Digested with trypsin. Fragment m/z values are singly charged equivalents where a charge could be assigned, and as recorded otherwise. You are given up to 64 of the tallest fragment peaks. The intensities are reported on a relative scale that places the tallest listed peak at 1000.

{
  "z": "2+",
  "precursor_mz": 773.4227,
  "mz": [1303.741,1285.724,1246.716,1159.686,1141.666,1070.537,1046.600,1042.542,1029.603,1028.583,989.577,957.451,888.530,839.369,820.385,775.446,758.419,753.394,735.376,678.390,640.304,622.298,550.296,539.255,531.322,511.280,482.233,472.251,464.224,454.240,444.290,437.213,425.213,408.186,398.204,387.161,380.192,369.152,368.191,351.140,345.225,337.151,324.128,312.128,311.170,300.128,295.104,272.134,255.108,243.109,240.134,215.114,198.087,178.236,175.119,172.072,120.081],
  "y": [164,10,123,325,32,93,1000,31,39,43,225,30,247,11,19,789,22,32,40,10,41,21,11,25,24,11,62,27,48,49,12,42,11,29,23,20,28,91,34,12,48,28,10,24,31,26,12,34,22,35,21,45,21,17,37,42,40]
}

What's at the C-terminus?
It is arginine (R).

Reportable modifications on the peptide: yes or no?
No.

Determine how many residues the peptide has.
The peptide is 17 residues long.

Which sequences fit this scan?
GGGAGSLGTLPFSVVAR (very strong, 99%)

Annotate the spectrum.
[(120.081, "immonium F"), (172.072, "b(3)"), (175.119, "y(1)"), (215.114, "a(4)"), (243.109, "b(4)"), (272.134, "a(5)"), (300.128, "b(5)"), (345.225, "y(3)"), (369.152, "b(6)-H2O"), (387.161, "b(6)"), (444.290, "y(4)"), (482.233, "b(7)-H2O"), (531.322, "y(5)"), (539.255, "b(8)-H2O"), (640.304, "b(9)-H2O"), (678.390, "y(6)"), (753.394, "b(10)-H2O"), (758.419, "y(7)-NH3"), (775.446, "y(7)"), (888.530, "y(8)"), (989.577, "y(9)"), (1028.583, "y(10)-H2O"), (1046.600, "y(10)"), (1141.666, "y(11)-H2O"), (1159.686, "y(11)"), (1246.716, "y(12)"), (1285.724, "y(13)-H2O"), (1303.741, "y(13)")]

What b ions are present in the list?
b3, b4, b5 and b6.